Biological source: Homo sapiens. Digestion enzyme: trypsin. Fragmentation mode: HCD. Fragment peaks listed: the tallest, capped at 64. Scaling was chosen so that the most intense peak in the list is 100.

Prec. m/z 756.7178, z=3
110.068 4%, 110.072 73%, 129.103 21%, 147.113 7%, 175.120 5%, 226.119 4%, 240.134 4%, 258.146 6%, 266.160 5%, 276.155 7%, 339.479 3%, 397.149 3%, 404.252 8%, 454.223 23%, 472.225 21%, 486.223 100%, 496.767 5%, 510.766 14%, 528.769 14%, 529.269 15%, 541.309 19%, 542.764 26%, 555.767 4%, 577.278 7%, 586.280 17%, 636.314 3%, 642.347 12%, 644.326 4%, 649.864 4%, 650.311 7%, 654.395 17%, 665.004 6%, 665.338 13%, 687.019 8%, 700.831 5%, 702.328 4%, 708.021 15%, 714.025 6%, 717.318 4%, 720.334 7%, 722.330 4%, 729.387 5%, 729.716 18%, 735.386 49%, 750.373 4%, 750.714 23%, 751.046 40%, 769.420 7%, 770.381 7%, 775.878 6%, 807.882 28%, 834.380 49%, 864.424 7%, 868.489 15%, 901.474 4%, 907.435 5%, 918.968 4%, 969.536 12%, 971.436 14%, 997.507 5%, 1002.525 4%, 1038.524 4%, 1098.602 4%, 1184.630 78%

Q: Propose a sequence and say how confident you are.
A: RM[Oxidation]ESSINHISQTVDIHKEK [99%]

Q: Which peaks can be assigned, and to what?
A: Imm-H at 110.072 | y_1-H2O at 129.103 | y_1 at 147.113 | y_2-H2O at 258.146 | HK internal at 266.160 | y_2 at 276.155 | y_3 at 404.252 | b_8(2+) at 486.223 | y_4 at 541.309 | b_9(2+) at 542.764 | b_10-H2O(2+) at 577.278 | b_10(2+) at 586.280 | b_11(2+) at 650.311 | y_5 at 654.395 | b_12(2+) at 700.831 | b_6-H2O at 702.328 | b_6 at 720.334 | p-CH4SO(3+) at 735.386 | b_13(2+) at 750.373 | p-H2O(3+) at 750.714 | p-NH3(3+) at 751.046 | y_6 at 769.420 | b_7-CH4SO at 770.381 | b_14(2+) at 807.882 | b_7 at 834.380 | b_15(2+) at 864.424 | y_7 at 868.489 | b_8-CH4SO at 907.435 | y_8 at 969.536 | b_8 at 971.436 | y_10 at 1184.630